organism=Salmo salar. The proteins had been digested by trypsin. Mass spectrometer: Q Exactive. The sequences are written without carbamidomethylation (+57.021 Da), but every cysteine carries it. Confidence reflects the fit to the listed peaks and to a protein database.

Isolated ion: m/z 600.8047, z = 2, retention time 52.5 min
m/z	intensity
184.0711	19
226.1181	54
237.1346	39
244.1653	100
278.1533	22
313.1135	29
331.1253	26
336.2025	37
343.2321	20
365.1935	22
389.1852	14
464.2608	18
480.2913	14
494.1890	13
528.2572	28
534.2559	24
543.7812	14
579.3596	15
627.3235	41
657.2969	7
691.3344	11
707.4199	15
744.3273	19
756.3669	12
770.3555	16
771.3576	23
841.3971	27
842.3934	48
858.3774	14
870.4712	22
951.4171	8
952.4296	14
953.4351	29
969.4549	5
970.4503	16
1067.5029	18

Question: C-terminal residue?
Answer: Residue: lysine (K).

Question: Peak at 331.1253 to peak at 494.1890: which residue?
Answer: The gap is 163.0637, which matches tyrosine (Y), residue mass 163.0633.

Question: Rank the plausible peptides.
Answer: [Carbamyl]-ASEYQVHVPK 0.85

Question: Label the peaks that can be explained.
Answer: b2-H2O = 184.07; y2 = 244.17; b3-H2O = 313.11; b3 = 331.13; internal VHV = 336.20; y3 = 343.23; internal QVH = 365.19; internal QVHV = 464.26; y4 = 480.29; b4 = 494.19; internal YQVH = 528.26; y9²⁺ = 543.78; y5 = 579.36; y6 = 707.42; b7 = 858.38; y7 = 870.47

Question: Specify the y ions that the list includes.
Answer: y2, y3, y4, y5, y6, y7 and y9.

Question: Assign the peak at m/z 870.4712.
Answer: m/z 870.4712 is labelled y7, which refers to the last 7 residues (YQVHVPK), charge 1+.